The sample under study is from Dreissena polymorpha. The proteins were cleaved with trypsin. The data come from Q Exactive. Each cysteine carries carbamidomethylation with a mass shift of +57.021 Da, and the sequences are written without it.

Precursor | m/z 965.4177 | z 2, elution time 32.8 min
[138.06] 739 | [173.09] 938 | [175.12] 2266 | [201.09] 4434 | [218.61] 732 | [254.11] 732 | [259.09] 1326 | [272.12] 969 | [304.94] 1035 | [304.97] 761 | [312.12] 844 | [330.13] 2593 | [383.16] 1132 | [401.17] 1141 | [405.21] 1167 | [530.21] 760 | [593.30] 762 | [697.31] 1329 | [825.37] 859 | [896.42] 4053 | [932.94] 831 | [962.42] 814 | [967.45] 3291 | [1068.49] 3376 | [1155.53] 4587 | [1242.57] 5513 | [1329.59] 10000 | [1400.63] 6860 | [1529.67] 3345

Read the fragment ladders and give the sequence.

For the precursor at m/z 965.4177 in charge state 2+, the neutral mass is 1928.821 Da.

y-ion series, C-terminus onward, starting at 19.018 (water plus a proton):
y1 175.12: +156.10 = R
y3 405.21: +230.09 = a gap, perhaps E + T, or M + V
y5 697.31: +292.10 = a gap, perhaps E + Y
y6 825.37: +128.06 = Q
y7 896.42: +71.05 = A
y8 967.45: +71.03 = A
y9 1068.49: +101.04 = T
y10 1155.53: +87.04 = S
y11 1242.57: +87.04 = S
y12 1329.59: +87.02 = S
y13 1400.63: +71.04 = A
y14 1529.67: +129.04 = E
Step from the last y ion to MH+: 400.16 = residues not identified by this step

Take a proton (1.007) as the start and read the b series from the N-terminus:
b2 201.09: +200.08 = a gap, perhaps A + E
b3 272.12: +71.03 = A
b4 401.17: +129.05 = E
b5 530.21: +129.04 = E

Result: (200.08 Da)AEEASSSTAAQ(292.10 Da)(230.09 Da)R, incomplete where a mass is shown.

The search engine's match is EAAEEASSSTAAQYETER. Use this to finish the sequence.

200.08: EA, 200.080 by calculation
292.10: YE, 292.106 by calculation
230.09: TE, 230.090 by calculation
Peptide mass: 1928.824 Da (calculated).

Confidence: near certain
Peak identities:
mz,ion
175.12,y1
405.21,y3
697.31,y5
825.37,y6
896.42,y7
967.45,y8
1068.49,y9
1155.53,y10
1242.57,y11
1329.59,y12
1400.63,y13
1529.67,y14
201.09,b2
272.12,b3
401.17,b4
530.21,b5
254.11,b3-H2O
383.16,b4-H2O
173.09,a2
259.09,EE internal
312.12,AEE-H2O internal
330.13,AEE internal